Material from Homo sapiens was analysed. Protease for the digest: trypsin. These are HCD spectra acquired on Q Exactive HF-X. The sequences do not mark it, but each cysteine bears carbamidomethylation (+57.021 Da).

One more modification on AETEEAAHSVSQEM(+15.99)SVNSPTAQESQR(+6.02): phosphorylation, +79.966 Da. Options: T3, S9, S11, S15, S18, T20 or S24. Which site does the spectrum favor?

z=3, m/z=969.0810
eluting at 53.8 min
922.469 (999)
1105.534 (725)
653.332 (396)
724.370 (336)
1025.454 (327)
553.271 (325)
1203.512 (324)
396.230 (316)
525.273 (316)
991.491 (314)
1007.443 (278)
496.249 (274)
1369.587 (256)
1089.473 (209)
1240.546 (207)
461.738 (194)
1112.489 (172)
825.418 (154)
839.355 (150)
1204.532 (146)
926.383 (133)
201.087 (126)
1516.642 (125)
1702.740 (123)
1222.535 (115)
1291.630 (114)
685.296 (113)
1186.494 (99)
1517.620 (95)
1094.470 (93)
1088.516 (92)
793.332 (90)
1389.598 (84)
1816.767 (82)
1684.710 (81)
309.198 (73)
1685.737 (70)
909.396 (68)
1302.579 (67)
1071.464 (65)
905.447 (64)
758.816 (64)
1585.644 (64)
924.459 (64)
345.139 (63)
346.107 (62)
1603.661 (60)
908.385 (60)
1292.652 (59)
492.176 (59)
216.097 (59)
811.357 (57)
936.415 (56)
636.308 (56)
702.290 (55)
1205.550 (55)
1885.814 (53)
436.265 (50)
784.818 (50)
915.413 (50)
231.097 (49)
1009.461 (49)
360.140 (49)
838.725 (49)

Modification site S18, peptide AETEEAAHSVSQEM(+15.99)SVNS(+79.97)PTAQESQR(+6.02). Fits S18, not T20: y8^2+ at 461.738, y7 at 825.418 and y8 at 922.469. A fit to y9 at 1089.473, y10 at 1203.512 and b17 at 1816.767 is obtained with S18 and not with S15. On the basis of y5 at 653.332, y6 at 724.370 and y8 at 922.469, the site that fits is S18, not S24.

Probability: 99%
Peak identities:
201.087  b2
216.097  internal SQ
231.097  internal ET
309.198  y2
345.139  internal SQE
360.140  internal ETE
396.230  y3
461.738  y8^2+
492.176  internal SQEM(+15.99)
496.249  y9-H3PO4^2+
525.273  y4
553.271  y10-H3PO4^2+
636.308  y5-NH3
653.332  y5
685.296  b13^2+
702.290  b7
724.370  y6
758.816  b14^2+
793.332  b15-H2O^2+
811.357  a8
825.418  y7
839.355  b8
905.447  y8-NH3
922.469  y8
926.383  b9
936.415  p-H3PO4^3+
991.491  y9-H3PO4
1007.443  b10-H2O
1025.454  b10
1071.464  y9-H2O
1089.473  y9
1094.470  b11-H2O
1105.534  y10-H3PO4
1112.489  b11
1186.494  y10-NH3
1203.512  y10
1222.535  b12-H2O
1240.546  b12
1291.630  y12-H3PO4
1302.579  y11
1369.587  b13
1585.644  b15-H2O
1603.661  b15
1684.710  b16-H2O
1816.767  b17